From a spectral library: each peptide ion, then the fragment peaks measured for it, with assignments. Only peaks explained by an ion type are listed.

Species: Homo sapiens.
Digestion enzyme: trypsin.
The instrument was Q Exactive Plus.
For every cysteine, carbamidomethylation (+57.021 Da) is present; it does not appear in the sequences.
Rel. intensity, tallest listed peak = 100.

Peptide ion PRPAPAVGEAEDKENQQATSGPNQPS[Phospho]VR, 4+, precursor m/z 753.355
155.081[6] GP internal
169.097[4] PA internal
175.119[10] y1
187.071[11] GE internal
201.087[5] EA internal
212.102[6] PN internal
243.108[6] NQ internal
254.160[22] b2
258.107[9] GEA internal
260.155[6] b5(2+)
269.124[5] GPN internal
274.186[11] y2
295.674[10] b6(2+)
340.160[7] PNQ internal
345.207[11] b7(2+)
373.719[18] b8(2+)
390.210[17] y7-98(2+)
397.181[5] GPNQ internal
418.722[10] y8-98(2+)
422.248[13] b4
438.240[34] b9(2+)
440.260[100] y4-98
462.236[5] y9-98(2+)
467.709[6] y8(2+)
473.756[19] b10(2+)
538.239[12] y4
563.943[9] b16(3+)
568.320[7] y5-98
590.339[63] b6
630.305[8] b18(3+)
661.413[12] a7
682.368[14] y6-98
689.409[52] b7
715.353[10] b14-18(2+)
724.361[18] b14(2+)
746.430[22] b8
779.415[46] y7-98
781.381[39] b15(2+)
836.433[47] y8-98
845.411[54] b16(2+)
875.470[27] b9
877.383[20] y7
900.429[12] b17-18(2+)
909.440[29] b17(2+)
923.467[41] y9-98
934.418[20] y8
944.960[25] b18(2+)
1021.445[23] y9
1024.514[33] y10-98
1095.549[11] y11-98
1122.489[13] y10
1190.575[21] b12
Match confidence: very high